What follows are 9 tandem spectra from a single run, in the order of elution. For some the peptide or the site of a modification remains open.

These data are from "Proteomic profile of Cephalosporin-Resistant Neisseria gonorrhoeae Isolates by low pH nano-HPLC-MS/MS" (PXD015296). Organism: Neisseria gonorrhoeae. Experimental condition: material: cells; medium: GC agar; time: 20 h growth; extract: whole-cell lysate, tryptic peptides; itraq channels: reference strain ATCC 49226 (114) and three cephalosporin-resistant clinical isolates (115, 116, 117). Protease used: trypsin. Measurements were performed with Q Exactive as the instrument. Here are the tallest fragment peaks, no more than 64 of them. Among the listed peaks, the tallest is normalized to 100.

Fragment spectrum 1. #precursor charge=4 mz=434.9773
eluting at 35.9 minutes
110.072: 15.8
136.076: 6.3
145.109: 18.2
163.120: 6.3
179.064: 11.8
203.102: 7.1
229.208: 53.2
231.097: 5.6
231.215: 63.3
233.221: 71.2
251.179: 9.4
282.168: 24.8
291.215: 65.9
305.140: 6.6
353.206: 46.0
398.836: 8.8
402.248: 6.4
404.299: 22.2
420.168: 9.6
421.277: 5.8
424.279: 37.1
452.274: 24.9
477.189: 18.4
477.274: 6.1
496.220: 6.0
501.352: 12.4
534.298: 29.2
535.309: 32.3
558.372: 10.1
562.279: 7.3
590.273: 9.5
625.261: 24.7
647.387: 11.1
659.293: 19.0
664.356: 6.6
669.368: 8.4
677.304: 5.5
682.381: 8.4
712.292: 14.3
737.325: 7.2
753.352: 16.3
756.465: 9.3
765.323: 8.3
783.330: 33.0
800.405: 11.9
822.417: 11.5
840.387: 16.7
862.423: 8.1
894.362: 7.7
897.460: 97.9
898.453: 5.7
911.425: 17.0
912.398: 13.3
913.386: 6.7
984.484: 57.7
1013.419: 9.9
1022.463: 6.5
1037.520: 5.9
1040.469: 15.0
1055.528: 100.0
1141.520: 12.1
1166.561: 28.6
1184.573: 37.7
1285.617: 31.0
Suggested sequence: no confident match

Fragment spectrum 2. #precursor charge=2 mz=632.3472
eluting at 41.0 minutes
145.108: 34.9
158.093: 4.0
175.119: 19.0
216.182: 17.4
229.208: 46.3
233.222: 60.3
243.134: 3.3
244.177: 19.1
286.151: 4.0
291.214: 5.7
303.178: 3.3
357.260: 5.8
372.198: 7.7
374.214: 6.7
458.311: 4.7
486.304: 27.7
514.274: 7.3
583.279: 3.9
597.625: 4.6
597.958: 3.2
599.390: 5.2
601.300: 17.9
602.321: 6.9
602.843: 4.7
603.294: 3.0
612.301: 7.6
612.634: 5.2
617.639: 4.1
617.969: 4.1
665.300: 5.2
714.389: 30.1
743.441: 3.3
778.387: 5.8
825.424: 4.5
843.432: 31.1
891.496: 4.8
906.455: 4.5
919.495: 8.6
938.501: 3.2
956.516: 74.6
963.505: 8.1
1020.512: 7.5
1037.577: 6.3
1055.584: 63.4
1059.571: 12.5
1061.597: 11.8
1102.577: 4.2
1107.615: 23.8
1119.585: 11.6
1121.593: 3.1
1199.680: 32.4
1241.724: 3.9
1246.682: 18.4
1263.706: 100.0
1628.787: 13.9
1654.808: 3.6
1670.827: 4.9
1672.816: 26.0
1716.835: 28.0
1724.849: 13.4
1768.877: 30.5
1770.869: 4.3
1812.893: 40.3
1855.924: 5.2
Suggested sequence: (+144.10)-VLEISGM(+15.99)AQR, highly likely
Mass error: +1.9 ppm
Matched intensity: 33%
Bond coverage: 8 of 9
Annotated peaks:
- 145.11: tag ion
- 158.09: y1-NH3
- 175.12: y1
- 216.18: a1
- 244.18: b1
- 286.15: y2-NH3
- 303.18: y2
- 357.26: b2
- 374.21: y3
- 458.31: a3
- 486.30: b3
- 514.27: y5-CH4SO
- 599.39: b4
- 601.30: y6-CH4SO
- 665.30: y6
- 714.39: y7-CH4SO
- 743.44: b6
- 778.39: y7
- 843.43: y8-CH4SO
- 956.52: y9-CH4SO
- 1020.51: y9

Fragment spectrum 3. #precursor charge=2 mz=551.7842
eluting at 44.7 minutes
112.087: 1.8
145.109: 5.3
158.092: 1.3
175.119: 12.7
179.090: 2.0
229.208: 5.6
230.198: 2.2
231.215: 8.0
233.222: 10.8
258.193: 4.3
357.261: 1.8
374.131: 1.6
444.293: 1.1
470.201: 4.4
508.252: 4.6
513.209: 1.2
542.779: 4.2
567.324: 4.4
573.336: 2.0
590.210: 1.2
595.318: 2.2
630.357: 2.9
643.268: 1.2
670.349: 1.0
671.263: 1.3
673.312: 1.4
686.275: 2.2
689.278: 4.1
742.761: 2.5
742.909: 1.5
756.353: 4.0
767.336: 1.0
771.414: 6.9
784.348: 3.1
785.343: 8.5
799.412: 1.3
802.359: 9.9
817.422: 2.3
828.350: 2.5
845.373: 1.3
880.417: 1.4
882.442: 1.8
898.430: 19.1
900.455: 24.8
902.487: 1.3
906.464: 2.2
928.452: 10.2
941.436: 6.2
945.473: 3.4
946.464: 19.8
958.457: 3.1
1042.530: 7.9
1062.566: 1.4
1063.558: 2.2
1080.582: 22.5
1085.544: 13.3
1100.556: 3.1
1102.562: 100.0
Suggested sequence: (+144.10)-LVSEGFER, carrying a sodium ion in place of a proton (+21.982 Da) at an undetermined site, about even
Annotated peaks:
- 112.09: Imm-R-NH3
- 145.11: tag ion
- 158.09: y1-NH3
- 175.12: y1
- 230.20: a1
- 258.19: b1
- 357.26: b2
- 444.29: b3
- 508.25: y4
- 542.78: parent-H2O++
- 567.32: a4
- 595.32: b4
- 771.41: a6
- 799.41: b6
- 828.35: y7-NH3
- 845.37: y7
- 900.46: a7
- 928.45: b7
- 1102.56: parent

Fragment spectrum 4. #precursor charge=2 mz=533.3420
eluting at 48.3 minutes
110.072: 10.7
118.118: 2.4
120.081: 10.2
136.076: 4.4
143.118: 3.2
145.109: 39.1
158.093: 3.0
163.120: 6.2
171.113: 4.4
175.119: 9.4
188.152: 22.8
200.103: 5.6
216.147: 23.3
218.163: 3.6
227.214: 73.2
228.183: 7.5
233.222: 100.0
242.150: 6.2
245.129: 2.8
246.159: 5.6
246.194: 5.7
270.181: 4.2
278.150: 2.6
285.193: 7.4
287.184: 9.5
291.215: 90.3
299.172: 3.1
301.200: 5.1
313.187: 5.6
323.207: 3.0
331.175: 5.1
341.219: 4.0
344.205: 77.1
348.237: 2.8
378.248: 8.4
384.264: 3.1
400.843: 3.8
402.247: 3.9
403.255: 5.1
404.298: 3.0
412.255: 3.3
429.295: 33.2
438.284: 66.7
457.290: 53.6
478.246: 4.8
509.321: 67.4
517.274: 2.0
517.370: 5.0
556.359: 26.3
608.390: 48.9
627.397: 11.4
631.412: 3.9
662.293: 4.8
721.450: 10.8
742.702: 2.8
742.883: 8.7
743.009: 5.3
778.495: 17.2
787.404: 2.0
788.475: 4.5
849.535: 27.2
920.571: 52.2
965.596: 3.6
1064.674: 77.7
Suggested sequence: (+144.10)-AAGIVAFK(+144.10) picked at isotope +1, almost certain
Matched intensity: 64%
Bond coverage: 7 of 7
Annotated peaks:
- 120.08: Imm-F
- 143.12: GI-CO internal
- 145.11: tag ion
- 171.11: GI internal
- 188.15: a1
- 216.15: b1
- 242.15: AGI internal
- 270.18: GIV internal
- 287.18: b2
- 291.22: y1
- 341.22: AGIV internal
- 344.21: b3
- 429.30: a4
- 438.28: y2
- 457.29: b4
- 509.32: y3
- 556.36: b5
- 608.39: y4
- 627.40: b6
- 778.50: y6
- 849.54: y7
- 1064.67: parent

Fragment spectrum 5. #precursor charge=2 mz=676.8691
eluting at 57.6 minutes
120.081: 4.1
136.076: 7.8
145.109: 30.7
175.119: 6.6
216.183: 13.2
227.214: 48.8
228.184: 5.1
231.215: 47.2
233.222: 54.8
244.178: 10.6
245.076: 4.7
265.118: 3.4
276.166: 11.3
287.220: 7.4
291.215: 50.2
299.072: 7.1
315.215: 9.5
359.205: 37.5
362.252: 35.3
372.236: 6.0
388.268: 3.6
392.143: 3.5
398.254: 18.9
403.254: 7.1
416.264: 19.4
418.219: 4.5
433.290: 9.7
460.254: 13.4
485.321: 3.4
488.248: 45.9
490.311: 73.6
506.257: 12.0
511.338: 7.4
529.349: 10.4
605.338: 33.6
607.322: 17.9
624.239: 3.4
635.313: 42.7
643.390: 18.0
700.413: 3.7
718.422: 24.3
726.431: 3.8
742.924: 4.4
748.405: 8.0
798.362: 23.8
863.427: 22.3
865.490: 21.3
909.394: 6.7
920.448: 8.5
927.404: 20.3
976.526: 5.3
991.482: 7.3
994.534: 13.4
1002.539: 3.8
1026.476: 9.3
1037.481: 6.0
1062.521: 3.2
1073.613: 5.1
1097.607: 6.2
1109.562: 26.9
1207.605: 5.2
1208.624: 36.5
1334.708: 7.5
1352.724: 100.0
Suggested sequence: (+144.10)-VDEFLN(+0.98)GAAK(+144.10), almost certain
Mass error: +0.7 ppm
Matched intensity: 61%
Bond coverage: 9 of 9
Annotated peaks:
- 120.08: Imm-F
- 145.11: tag ion
- 216.18: a1
- 244.18: b1
- 245.08: DE internal
- 291.22: y1
- 359.21: b2
- 362.25: y2
- 392.14: DEF internal
- 416.26: y3-NH3
- 433.29: y3
- 460.25: a3
- 488.25: b3
- 490.31: y4
- 605.34: y5
- 607.32: a4
- 635.31: b4
- 718.42: y6
- 748.41: b5
- 863.43: b6
- 865.49: y7
- 920.45: b7
- 976.53: y8-H2O
- 991.48: b8
- 994.53: y8
- 1062.52: b9
- 1109.56: y9
- 1352.72: parent

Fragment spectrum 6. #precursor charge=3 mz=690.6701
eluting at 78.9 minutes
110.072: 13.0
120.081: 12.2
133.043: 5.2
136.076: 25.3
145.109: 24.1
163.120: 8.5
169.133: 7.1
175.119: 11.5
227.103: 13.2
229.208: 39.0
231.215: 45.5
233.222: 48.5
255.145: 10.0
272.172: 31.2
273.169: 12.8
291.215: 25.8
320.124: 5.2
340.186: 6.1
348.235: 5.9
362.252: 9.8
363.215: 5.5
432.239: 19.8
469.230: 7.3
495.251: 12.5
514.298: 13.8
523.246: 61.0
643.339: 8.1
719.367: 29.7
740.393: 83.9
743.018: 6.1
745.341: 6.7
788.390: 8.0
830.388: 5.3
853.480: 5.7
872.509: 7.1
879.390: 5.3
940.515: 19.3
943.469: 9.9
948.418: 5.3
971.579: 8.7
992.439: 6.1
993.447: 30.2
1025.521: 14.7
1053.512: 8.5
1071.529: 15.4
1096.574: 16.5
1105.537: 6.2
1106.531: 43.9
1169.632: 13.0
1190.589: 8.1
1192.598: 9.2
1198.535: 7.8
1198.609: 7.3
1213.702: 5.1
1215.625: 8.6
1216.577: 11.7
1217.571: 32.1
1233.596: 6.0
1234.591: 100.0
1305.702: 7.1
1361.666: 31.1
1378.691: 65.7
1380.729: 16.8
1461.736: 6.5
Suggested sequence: (+144.10)-FAC(+57.02)PVC(+57.02)SYSLPELEPR picked at isotope +1, almost certain
Matched intensity: 33%
Bond coverage: 11 of 15
Annotated peaks:
- 120.08: Imm-F
- 133.04: Imm-C(cam)
- 136.08: Imm-Y
- 145.11: tag ion
- 175.12: y1
- 255.15: y2-NH3
- 272.17: y2
- 340.19: LPE internal
- 363.22: b2
- 469.23: PELE internal
- 495.25: a3
- 514.30: y4
- 523.25: b3
- 643.34: y5
- 719.37: b5
- 740.39: y6
- 853.48: y7
- 879.39: b6
- 940.52: y8
- 948.42: b7-H2O

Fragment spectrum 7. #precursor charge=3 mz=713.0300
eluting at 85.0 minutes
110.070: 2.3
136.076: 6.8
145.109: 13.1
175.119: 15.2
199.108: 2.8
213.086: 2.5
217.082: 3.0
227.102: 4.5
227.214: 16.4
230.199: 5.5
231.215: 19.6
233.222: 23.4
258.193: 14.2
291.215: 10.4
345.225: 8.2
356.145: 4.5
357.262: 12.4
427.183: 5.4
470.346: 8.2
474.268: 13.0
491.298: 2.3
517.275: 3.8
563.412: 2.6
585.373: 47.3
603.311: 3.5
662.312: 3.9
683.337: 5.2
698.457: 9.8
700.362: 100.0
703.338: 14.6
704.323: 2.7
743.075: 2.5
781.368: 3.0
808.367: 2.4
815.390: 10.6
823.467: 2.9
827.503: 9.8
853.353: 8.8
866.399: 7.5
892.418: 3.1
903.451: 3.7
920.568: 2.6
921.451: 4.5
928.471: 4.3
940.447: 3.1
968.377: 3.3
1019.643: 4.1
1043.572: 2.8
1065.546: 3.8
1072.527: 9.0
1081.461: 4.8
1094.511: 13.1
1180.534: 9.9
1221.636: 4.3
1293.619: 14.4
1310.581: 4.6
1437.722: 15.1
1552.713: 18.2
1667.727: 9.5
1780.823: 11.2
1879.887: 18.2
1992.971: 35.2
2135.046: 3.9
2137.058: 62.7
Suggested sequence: (+144.10)-LVLDIETDGSIDPEEAVR with a sodium ion in place of a proton (+21.982 Da); the site is not settled, highly likely
Annotated peaks:
- 145.11: tag ion
- 175.12: y1
- 199.11: PE-CO internal
- 213.09: DP internal
- 227.10: PE internal
- 230.20: a1
- 258.19: b1
- 345.23: y3
- 356.15: PEE internal
- 357.26: b2
- 427.18: PEEA internal
- 470.35: b3
- 474.27: y4
- 585.37: b4
- 603.31: y5
- 683.34: y6-NH3
- 698.46: b5
- 700.36: y6
- 815.39: y7
- 827.50: b6
- 928.47: y8
- 940.45: y17++
- 1072.53: y10
- 1310.58: y12
- 1437.72: b12
- 1552.71: y14
- 1667.73: y15
- 1780.82: y16
- 1879.89: y17

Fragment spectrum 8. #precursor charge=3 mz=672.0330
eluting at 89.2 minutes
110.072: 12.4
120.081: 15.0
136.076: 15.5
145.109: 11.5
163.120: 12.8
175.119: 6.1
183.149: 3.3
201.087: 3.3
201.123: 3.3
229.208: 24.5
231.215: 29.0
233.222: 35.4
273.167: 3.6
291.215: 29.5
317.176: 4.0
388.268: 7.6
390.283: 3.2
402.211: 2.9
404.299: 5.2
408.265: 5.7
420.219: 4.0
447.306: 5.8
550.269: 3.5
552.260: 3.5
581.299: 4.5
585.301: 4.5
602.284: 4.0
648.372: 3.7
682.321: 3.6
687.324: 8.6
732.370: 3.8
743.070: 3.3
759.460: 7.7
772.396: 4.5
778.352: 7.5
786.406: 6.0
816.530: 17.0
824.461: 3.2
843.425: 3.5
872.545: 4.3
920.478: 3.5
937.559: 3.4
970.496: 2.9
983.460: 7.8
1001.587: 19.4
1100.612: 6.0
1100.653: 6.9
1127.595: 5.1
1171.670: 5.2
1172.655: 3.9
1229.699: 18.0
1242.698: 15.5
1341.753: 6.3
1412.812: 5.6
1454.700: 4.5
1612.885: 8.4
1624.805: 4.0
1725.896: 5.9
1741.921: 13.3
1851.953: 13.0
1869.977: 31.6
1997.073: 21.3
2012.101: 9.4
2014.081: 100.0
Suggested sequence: unidentified

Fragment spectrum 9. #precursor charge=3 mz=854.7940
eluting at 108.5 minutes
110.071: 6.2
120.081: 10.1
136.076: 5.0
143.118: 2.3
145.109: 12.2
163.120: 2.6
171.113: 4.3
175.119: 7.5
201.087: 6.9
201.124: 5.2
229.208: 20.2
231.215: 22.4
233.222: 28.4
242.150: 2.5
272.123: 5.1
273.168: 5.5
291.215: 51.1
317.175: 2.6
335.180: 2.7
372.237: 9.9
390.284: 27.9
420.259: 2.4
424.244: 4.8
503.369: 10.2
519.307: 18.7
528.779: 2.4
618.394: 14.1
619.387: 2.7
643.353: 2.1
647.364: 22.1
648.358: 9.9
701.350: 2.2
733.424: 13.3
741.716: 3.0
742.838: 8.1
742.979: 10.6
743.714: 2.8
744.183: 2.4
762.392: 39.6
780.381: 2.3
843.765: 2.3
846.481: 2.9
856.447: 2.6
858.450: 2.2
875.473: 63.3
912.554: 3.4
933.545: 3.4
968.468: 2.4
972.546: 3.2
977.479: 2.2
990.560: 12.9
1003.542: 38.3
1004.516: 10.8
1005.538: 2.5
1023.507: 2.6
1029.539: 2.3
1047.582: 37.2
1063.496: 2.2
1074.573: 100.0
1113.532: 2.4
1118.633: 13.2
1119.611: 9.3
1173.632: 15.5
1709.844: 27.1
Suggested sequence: (+144.10)-QVFQN(+0.98)LQAVAEAAGGSLDDIVK(+144.10), almost certain
Mass error: +0.8 ppm
Matched intensity: 69%
Bond coverage: 17 of 21
Annotated peaks:
- 120.08: Imm-F
- 143.12: AV-CO internal
- 145.11: tag ion
- 171.11: AV internal
- 201.09: AE internal
- 201.12: SL internal
- 242.15: LQ internal
- 272.12: AEA internal
- 273.17: b1
- 291.22: y1
- 372.24: b2
- 390.28: y2
- 503.37: y3
- 519.31: b3
- 618.39: y4
- 647.36: b4
- 733.42: y5
- 762.39: b5
- 858.45: b6-NH3
- 875.47: b6
- 933.55: y7
- 972.55: y8-H2O
- 990.56: y8
- 1003.54: b7
- 1047.58: y9
- 1074.57: b8
- 1173.63: b9